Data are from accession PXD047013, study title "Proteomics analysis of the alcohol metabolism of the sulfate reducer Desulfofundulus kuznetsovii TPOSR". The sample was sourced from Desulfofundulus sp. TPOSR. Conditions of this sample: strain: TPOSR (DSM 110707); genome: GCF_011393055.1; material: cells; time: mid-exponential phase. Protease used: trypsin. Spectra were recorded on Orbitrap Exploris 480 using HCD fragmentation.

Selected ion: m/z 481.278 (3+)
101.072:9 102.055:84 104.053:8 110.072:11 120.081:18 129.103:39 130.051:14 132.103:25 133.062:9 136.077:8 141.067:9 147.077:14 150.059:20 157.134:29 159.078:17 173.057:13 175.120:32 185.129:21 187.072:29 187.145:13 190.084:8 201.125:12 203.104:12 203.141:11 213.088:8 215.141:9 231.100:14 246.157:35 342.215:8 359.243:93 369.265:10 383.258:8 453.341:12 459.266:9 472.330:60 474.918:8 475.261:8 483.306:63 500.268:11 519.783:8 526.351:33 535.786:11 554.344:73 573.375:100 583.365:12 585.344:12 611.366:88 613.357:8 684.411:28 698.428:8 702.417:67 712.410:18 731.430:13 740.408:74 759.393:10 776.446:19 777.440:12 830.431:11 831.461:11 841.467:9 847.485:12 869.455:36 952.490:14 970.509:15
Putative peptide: RLVGGAGEETILAR - 99%
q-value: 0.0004
Protein match: Flotillin-like protein FloA (floA, A0A1M6AAI3)
Residues: 163-176
Neutral mass: 1440.812 Da
Fragment annotation: 175.120 = y1, 246.157 = y2, 359.243 = y3, 472.330 = y4, 573.375 = y5, 702.417 = y6, 831.461 = y7, 369.265 = b3, 483.306 = b5, 554.344 = b6, 611.366 = b7, 740.408 = b8, 869.455 = b9, 970.509 = b10, 342.215 = y3-17, 684.411 = y6-18, 500.268 = y10-17^2, 952.490 = b10-18, 526.351 = a6, 712.410 = a8, 157.134 = int(LA-28), 159.078 = int(GE-28), 185.129 = int(LA), 187.072 = int(GE), 187.145 = int(TI-28), 203.104 = int(ET-28), 213.088 = int(ET-18), 215.141 = int(TI), 231.100 = int(ET), 102.055 = Imm-E